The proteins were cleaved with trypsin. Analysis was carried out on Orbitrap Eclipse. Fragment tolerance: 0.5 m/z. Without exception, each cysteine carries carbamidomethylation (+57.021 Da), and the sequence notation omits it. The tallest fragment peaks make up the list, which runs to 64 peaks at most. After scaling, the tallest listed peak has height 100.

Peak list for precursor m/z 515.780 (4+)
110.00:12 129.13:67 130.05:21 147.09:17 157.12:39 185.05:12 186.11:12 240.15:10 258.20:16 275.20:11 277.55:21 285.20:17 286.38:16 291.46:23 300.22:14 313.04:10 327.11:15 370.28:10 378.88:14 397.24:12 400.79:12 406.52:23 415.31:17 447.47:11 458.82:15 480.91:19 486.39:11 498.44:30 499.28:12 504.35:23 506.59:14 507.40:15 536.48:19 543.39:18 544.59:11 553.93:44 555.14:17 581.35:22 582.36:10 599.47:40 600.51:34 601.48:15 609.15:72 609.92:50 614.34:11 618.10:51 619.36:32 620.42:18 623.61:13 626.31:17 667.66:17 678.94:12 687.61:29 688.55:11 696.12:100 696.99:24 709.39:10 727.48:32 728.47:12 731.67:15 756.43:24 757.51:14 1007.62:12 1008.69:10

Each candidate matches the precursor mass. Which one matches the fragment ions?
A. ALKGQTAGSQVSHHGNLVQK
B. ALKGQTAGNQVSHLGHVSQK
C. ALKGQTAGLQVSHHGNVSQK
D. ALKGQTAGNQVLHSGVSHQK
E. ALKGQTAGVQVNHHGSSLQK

E - ALKGQTAGVQVNHHGSSLQK. The matched b and y ions number 17 for A, 16 for B, 15 for C, 17 for D and 24 for E.

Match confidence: high
Marked peaks:
y1 147.09
y2 275.20
y6 619.36
y7 756.43
y7^2+ 378.88
y8^2+ 447.47
y9 1007.62
y9^2+ 504.35
y10^2+ 553.93
y11^2+ 618.10
y12^2+ 667.66
y13^2+ 696.12
y14^2+ 731.67
b5 498.44
b6 599.47
b6^2+ 300.22
b8 727.48
y1-18 129.13
y2-17 258.20
b6-18 581.35
a3 285.20
a2 or b3^2+ 157.12
b4 or y3-18 370.28
H immonium 110.00
b5 M+1 499.28
b8 M+1 728.47
y7 M+1 757.51